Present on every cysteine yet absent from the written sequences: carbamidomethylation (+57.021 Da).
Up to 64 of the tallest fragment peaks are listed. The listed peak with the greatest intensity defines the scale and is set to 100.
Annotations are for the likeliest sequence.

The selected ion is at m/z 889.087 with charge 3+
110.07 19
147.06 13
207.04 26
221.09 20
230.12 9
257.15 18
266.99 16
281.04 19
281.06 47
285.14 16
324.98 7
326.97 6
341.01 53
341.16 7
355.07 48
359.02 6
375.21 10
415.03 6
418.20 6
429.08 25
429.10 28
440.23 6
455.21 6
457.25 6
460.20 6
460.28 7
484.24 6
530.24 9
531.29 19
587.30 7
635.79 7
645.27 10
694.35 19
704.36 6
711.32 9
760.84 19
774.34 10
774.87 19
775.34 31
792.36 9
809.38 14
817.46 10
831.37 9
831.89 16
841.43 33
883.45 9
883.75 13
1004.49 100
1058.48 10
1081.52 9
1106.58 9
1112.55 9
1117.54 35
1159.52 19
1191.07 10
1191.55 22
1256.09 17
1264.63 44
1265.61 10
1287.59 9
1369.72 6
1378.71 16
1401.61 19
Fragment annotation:
110.07  imm H
257.15  y4-H2O++
285.14  b2+
418.20  y3+
531.29  y4+
635.79  b11-NH3++
694.35  y5+
774.34  b7-H2O+
774.87  b13++
792.36  b7+
841.43  y6+
1004.49  y7+
1058.48  b9+
1159.52  b10+
1191.07  y19++
1256.09  y20-NH3++
1264.63  y9+
1287.59  b11+
1378.71  y10+
1401.61  b12+
Peptide call: HFGSYVTHETQNFIYFYLQDR
Estimated confidence: near certain
Close rivals: none close
Molecular formula: C125H169N31O35
Matched intensity: 39%
Protein's organism: Opisthorchis viverrini
Measured neutral mass: 2664.239 Da

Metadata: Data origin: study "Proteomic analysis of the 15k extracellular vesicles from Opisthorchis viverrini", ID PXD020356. Origin (species): Opisthorchis viverrini. The sample: material: extracellular vesicles pelleting at 15,000 g (microvesicles); extract: EV cargo (luminal) proteins. Peptides were produced with trypsin as the protease. These spectra were measured on TripleTOF 6600.